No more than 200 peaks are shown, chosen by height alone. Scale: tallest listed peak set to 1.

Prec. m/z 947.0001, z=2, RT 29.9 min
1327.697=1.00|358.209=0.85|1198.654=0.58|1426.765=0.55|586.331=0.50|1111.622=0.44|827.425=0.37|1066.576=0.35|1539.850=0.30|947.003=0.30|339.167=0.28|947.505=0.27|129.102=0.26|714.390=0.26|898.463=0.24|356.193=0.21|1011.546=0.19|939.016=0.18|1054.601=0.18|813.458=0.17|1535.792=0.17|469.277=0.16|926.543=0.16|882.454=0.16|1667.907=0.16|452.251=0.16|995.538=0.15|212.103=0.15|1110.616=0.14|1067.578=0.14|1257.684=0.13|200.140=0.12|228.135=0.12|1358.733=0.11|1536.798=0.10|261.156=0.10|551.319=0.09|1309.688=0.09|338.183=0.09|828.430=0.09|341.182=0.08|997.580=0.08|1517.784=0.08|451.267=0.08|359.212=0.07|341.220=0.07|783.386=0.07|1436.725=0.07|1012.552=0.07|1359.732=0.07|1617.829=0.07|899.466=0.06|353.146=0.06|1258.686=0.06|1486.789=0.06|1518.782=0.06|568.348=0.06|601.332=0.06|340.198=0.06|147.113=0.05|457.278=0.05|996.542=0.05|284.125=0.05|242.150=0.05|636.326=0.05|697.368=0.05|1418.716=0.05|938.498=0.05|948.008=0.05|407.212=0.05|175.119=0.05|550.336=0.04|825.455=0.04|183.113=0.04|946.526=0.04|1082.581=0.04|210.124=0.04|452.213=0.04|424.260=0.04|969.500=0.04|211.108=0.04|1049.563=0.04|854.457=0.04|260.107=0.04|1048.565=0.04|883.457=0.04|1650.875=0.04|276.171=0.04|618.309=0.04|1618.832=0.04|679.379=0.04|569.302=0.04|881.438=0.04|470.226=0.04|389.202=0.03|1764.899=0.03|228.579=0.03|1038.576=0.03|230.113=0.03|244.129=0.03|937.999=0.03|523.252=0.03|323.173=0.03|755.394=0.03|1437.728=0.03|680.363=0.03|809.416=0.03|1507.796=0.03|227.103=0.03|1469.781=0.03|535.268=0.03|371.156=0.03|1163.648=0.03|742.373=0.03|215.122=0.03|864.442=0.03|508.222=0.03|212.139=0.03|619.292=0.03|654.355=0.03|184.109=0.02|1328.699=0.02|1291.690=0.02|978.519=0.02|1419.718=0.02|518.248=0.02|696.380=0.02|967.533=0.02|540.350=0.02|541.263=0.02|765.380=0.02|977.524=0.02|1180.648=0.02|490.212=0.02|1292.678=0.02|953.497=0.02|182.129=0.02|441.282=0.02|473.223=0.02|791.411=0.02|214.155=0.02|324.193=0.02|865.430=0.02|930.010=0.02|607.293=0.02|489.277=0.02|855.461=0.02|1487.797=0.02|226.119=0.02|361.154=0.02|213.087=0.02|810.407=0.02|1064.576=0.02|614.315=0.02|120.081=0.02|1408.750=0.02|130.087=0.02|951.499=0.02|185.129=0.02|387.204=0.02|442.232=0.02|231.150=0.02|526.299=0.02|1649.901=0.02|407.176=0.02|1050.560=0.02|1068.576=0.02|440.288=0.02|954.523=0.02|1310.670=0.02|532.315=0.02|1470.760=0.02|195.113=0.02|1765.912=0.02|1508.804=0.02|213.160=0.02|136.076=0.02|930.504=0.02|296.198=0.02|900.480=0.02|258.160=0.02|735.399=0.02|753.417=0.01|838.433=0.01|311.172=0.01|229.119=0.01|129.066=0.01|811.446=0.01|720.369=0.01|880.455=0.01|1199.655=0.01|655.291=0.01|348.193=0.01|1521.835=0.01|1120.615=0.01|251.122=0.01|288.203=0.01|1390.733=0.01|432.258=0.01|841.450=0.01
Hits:
- KFMQTFVLAPEGSVPNK (99%)
Modified residues: none | Elemental formula: C87H137N21O24S | Precursor error: -0.5 ppm | Matched intensity: 44% | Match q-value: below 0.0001 | Species: Homo sapiens | Precursor neutral mass: 1891.986 Da | Residues the ladder does not order: P10-E11, G12-S13
Peak labels:
m/z 120.08: imm. F
m/z 129.10: y(1)-H2O
m/z 130.09: y(1)-NH3
m/z 147.11: y(1)
m/z 244.13: y(2)-NH3
m/z 258.16: b(2)-H2O
m/z 261.16: y(2)
m/z 276.17: b(2)
m/z 284.13: internal-PEG
m/z 311.17: internal-VPN
m/z 340.20: y(3)-H2O
m/z 341.18: y(3)-NH3
m/z 348.19: internal-TFV
m/z 358.21: y(3)
m/z 359.21: y(3) M+1
m/z 361.15: internal-MQT
m/z 371.16: internal-PEGS
m/z 389.20: b(3)-H2O
m/z 407.18: internal-FMQ
m/z 407.21: b(3)
m/z 457.28: y(4)
m/z 470.23: internal-PEGSV
m/z 508.22: internal-FMQT
m/z 518.25: b(4)-NH3
m/z 526.30: y(5)-H2O
m/z 535.27: b(4)
m/z 601.33: y(6)
m/z 618.31: b(5)-H2O
m/z 619.29: b(5)-NH3
m/z 755.39: a(6)
m/z 765.38: b(6)-H2O
m/z 783.39: b(6)
m/z 809.42: y(15)++
m/z 810.41: y(8)-NH3
m/z 827.43: y(8)
m/z 828.43: y(8) M+1
m/z 854.46: a(7)
m/z 855.46: a(7) M+1
m/z 864.44: b(7)-H2O
m/z 865.43: b(7)-NH3
m/z 880.46: y(9)-H2O
m/z 881.44: y(9)-NH3
m/z 882.45: b(7)
m/z 883.46: b(7) M+1
m/z 898.46: y(9)
m/z 899.47: y(9) M+1
m/z 938.00: parent-H2O++
m/z 938.50: parent-H2O++ M+1
m/z 947.00: parent++
m/z 947.51: parent++ M+1
m/z 948.01: parent++ M+2
m/z 977.52: b(8)-H2O
m/z 978.52: b(8)-NH3
m/z 995.54: b(8)
m/z 996.54: b(8) M+1
m/z 1011.55: y(10)
m/z 1012.55: y(10) M+1
m/z 1038.58: a(9)
m/z 1048.57: b(9)-H2O
m/z 1049.56: b(9)-H2O M+1
m/z 1050.56: b(9)-H2O M+2
m/z 1066.58: b(9)
m/z 1067.58: b(9) M+1
m/z 1068.58: b(9) M+2
m/z 1110.62: y(11)
m/z 1257.68: y(12)
m/z 1258.69: y(12) M+1
m/z 1292.68: b(11)
m/z 1358.73: y(13)
m/z 1359.73: y(13) M+1
m/z 1418.72: b(13)-H2O
m/z 1419.72: b(13)-H2O M+1
m/z 1436.73: b(13)
m/z 1437.73: b(13) M+1
m/z 1486.79: y(14)
m/z 1487.80: y(14) M+1
m/z 1507.80: a(14)
m/z 1508.80: a(14) M+1
m/z 1517.78: b(14)-H2O
m/z 1518.78: b(14)-H2O M+1
m/z 1535.79: b(14)
m/z 1536.80: b(14) M+1
m/z 1617.83: y(15)
m/z 1618.83: y(15) M+1
m/z 1764.90: y(16)
m/z 1765.91: y(16) M+1

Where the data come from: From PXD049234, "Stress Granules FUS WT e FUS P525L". Species sampled: Homo sapiens. The sample: material: stress granule immunoprecipitate; genotype: FUS P525L; treatment: anti-GFP pull-down (GFP-G3BP1); stress: sodium arsenite 0.5 mM. The sample was digested using trypsin. Data were collected with HCD fragmentation on Orbitrap Exploris 480.